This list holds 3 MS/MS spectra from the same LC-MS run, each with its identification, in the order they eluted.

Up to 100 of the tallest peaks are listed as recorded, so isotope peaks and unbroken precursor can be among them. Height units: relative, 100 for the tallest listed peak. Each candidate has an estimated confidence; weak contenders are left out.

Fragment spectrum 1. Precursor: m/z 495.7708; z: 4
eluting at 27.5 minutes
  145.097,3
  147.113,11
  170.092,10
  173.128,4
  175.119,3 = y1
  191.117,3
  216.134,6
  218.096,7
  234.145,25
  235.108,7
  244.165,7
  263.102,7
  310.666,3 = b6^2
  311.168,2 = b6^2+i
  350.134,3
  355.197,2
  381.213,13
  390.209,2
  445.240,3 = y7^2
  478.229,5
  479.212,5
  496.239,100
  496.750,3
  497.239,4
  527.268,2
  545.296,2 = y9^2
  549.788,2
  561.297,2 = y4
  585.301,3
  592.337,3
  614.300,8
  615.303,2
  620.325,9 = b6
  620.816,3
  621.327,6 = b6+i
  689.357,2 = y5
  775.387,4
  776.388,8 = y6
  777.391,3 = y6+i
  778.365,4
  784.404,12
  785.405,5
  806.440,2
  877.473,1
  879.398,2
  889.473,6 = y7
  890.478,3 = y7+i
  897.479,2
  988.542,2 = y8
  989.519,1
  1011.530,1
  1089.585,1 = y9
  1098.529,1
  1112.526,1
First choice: HRASPAVTATVLSQEKER
How sure: 90%
Other possibilities: nothing close
Matched intensity: 16%
Bonds covered: 8 of 17
Source protein: Nuclear receptor co-repressor 2 (Ncor2, D3Z2J5)
Precursor neutral mass: 1979.054 Da
Order taken from the database: H1-A6, V7-A9, E15-E17

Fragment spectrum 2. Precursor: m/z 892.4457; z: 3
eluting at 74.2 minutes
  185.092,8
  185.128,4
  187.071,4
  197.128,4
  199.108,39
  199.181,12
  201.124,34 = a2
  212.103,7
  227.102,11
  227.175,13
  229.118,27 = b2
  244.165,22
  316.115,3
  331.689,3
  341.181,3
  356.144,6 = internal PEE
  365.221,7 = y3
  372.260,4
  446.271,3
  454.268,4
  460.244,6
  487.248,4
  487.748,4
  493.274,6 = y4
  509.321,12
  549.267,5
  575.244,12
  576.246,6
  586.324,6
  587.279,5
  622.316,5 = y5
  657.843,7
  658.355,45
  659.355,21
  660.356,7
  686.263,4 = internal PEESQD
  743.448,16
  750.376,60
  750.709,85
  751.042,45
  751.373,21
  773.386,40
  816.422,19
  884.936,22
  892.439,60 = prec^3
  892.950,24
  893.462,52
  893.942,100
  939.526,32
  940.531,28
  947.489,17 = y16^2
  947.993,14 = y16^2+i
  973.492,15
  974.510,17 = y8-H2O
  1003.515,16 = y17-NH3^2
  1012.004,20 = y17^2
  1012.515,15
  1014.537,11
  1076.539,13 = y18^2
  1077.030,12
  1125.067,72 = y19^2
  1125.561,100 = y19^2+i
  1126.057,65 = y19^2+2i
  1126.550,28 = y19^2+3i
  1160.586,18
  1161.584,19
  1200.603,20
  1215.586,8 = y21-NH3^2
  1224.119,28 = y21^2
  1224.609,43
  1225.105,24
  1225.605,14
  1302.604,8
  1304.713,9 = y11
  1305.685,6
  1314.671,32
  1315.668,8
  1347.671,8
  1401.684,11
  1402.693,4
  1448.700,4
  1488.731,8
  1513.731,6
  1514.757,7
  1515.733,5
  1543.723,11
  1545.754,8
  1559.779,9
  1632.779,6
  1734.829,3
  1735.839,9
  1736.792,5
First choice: VEPTPEESQDMKALQKELEQFAK
How sure: 90%
Other possibilities: nothing close
Matched intensity: 32%
Bonds covered: 9 of 22
Source protein: POU domain, class 5, transcription factor 1 (Pou5f1, P20263)
Precursor neutral mass: 2674.315 Da
Order taken from the database: V1-E2, P3-T4, S8-K12, A13-L18, F21-K23

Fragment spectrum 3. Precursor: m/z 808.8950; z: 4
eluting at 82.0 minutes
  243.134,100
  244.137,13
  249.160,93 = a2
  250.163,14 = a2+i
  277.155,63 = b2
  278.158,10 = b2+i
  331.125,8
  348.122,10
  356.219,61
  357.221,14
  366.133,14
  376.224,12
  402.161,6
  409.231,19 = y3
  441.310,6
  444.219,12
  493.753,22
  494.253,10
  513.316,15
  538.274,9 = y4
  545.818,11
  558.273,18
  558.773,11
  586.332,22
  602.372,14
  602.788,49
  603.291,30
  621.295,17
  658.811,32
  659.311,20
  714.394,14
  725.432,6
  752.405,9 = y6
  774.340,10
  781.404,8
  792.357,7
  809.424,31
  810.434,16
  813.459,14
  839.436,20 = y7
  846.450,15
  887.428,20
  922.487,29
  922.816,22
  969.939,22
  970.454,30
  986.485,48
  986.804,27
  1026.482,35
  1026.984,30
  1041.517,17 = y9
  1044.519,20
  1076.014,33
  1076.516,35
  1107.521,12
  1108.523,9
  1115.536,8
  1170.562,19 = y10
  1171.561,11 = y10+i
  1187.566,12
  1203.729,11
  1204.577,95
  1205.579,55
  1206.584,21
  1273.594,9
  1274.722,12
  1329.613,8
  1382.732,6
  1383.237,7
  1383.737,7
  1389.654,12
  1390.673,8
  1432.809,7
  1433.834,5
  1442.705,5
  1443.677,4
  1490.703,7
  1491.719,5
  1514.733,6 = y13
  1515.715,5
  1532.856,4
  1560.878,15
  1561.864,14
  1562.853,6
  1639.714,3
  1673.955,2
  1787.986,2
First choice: YILANIGDHFCQMVISEKEAMSTIEPHR
How sure: 90%
Other possibilities: nothing close
Matched intensity: 17%
Bonds covered: 8 of 27
Source protein: Lysine-specific demethylase 3A (Kdm3a, Q6PCM1)
Precursor neutral mass: 3231.551 Da
Order taken from the database: Y1-I2, L3-I15, S16-K18, A20-M21, T23-I24, P26-R28
Probable co-eluting peptide: LELLPDTLLRPSPLLATGQPSGSEDLTKDR, charge 4, m/z 808.94; its peaks: 243.134 b2, 356.219 b3, 1204.577 y11, 1389.654 y13, 1490.703 y14

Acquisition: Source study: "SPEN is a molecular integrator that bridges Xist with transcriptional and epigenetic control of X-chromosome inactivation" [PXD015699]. The sample material stems from Mus musculus. Conditions of this sample: material: nuclear extract; extract: GFP-trap immunoprecipitate. Peptides were produced with trypsin as the protease. MS2 spectra: HCD, acquired on Q Exactive HF-X.